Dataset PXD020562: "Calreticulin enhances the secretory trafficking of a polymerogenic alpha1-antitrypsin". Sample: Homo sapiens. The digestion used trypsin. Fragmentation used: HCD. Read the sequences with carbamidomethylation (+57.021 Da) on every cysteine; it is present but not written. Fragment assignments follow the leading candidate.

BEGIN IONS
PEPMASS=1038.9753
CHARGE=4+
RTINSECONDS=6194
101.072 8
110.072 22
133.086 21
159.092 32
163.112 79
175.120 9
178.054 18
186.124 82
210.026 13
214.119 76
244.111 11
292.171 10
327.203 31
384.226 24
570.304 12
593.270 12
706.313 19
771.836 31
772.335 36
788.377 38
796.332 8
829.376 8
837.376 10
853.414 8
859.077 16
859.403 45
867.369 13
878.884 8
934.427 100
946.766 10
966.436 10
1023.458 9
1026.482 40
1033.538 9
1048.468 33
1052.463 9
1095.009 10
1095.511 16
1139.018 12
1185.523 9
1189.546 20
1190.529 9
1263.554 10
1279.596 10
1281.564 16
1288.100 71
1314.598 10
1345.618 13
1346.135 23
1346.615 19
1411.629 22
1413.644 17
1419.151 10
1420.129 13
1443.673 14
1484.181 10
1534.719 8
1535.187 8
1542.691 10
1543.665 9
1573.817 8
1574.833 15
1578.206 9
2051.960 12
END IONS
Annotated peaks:
  101.07 imm(Q)
  110.07 imm(H)
  159.09 imm(W)
  175.12 y(1)
  186.12 a(2)
  214.12 b(2)
  244.11 internal GW
  327.20 b(3)
  384.23 b(4)
  570.30 b(5)
  593.27 y(11)^2+
  706.31 y(13)^2+
  771.84 y(14)^2+
  772.34 y(14)^2+ 13C
  837.38 y(8)
  859.08 y(24)^3+
  878.88 y(16)^2+
  934.43 y(9)
  1026.48 y(19)^2+
  1048.47 y(10)
  1095.01 y(20)^2+
  1095.51 y(20)^2+ 13C
  1185.52 y(11)
  1279.60 y(24)-17^2+
  1288.10 y(24)^2+
  1345.62 y(25)^2+
  1346.62 y(37)^3+
  1411.63 y(13)
  1419.15 y(26)^2+
  1484.18 b(27)^2+
  2051.96 y(19)
Candidates:
* NVLGWQDANSTEFDPTTSHPVVVDMPEHNPGQMGGTMR with an M+1 precursor [85%]
PTMs: none
Explained intensity: 61%
Cleavages seen: 18 of 37
Protein: CTP synthase 1 (CTPS1, P17812)
Position in protein: 412-449
Taxon: Homo sapiens
Residues the ladder does not order: Q6-E12, P15-S18, P20-V22, V23-D24, P26-E27, G31-M37